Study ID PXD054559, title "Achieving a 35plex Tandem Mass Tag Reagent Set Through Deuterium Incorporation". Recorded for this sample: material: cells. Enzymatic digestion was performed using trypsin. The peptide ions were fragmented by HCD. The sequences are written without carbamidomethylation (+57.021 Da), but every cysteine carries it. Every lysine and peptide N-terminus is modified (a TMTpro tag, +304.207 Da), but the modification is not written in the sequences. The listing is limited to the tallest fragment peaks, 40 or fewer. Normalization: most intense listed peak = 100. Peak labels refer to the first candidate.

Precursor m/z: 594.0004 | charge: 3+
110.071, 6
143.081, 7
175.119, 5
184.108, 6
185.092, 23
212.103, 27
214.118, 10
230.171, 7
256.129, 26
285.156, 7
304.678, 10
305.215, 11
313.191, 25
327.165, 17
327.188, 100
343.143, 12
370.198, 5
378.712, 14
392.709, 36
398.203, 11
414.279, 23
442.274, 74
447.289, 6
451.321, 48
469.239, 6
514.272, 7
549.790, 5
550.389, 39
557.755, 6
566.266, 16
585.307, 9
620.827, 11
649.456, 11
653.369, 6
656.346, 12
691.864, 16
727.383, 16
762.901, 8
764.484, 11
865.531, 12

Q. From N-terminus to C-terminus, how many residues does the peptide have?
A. Peptide length = 10 residues.

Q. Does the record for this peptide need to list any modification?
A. The answer is no.

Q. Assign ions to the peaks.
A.
y_1	451.321
y_2	550.389
y_3	649.456
y_4	764.484
y_5	865.531
b_1	442.274
b_3	653.369
b_3++	327.188
b_4++	392.709
b_7++	566.266
b_7-NH3++	557.755
a_1	414.279
int. PN-CO	184.108
int. PN	212.103
int. PNM	343.143
Imm-H	110.071
tag ion	305.215

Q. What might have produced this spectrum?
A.
* HPNMMTDVVK	highly likely

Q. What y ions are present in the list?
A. y1, y2, y3, y4 and y5.

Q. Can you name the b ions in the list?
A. b1, b3, b4 and b7.

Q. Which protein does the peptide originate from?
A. Protein diaphanous homolog 3 (DIAPH3, Q9NSV4), residues 281 to 290.